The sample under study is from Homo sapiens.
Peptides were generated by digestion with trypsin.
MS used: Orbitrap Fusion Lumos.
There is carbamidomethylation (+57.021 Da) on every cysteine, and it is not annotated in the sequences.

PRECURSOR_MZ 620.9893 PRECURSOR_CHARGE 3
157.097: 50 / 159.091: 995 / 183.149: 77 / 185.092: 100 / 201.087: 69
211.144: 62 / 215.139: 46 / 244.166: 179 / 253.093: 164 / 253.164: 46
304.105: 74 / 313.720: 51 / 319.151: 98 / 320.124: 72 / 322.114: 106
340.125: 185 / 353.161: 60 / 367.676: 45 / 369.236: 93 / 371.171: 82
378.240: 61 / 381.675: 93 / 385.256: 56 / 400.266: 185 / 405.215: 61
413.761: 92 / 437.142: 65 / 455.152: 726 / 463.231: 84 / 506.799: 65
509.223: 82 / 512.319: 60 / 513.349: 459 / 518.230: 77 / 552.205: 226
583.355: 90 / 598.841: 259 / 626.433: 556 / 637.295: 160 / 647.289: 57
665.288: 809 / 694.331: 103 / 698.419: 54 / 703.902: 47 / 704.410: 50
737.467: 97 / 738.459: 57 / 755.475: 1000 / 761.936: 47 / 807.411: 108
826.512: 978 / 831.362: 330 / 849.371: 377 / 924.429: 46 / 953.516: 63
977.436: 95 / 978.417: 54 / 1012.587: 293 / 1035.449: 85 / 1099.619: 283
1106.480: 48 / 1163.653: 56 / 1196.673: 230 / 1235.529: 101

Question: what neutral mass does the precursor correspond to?
Taking the proton mass 1.00728 off the m/z and then multiplying by 3 gives 1859.946 Da.

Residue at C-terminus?
Lysine, i.e. K.

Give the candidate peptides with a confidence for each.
{"DSHDPLPSWAELLRPK": "secure, 99%"}

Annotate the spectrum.
157.097: int. PS-CO, 159.091: Imm-W, 183.149: int. PL-CO, 185.092: int. PS, 201.087: int. AE, 211.144: int. PL, 244.166: y2, 253.093: int. HD, 313.720: y5²⁺, 322.114: b3-H2O, 340.125: b3, 353.161: int. PSW-H2O, 369.236: y6-H2O²⁺, 371.171: int. PSW, 378.240: y6²⁺, 381.675: b7²⁺, 400.266: y3, 413.761: y7²⁺, 437.142: b4-H2O, 455.152: b4, 463.231: int. HDPL, 506.799: y8²⁺, 509.223: b9-H2O²⁺, 512.319: int. ELLR, 513.349: y4, 518.230: b9²⁺, 552.205: b5, 598.841: y10²⁺, 626.433: y5, 637.295: a6, 665.288: b6, 703.902: y12²⁺, 704.410: y12²⁺ iso1, 737.467: y6-H2O, 755.475: y6, 826.512: y7, 831.362: b8-H2O, 849.371: b8, 1012.587: y8, 1035.449: b9, 1099.619: y9, 1106.480: b10, 1196.673: y10, 1235.529: b11

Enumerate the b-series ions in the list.
b3, b4, b5, b6, b7, b8, b9, b10 and b11.

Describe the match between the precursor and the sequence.
Computed m/z 620.9916, giving -3.7 ppm error.

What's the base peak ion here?
The ion y6 gives the peak at m/z 755.475; it corresponds to the last 6 residues (ELLRPK), charge 1+.

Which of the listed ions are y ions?
y2, y3, y4, y5, y6, y7, y8, y9, y10 and y12.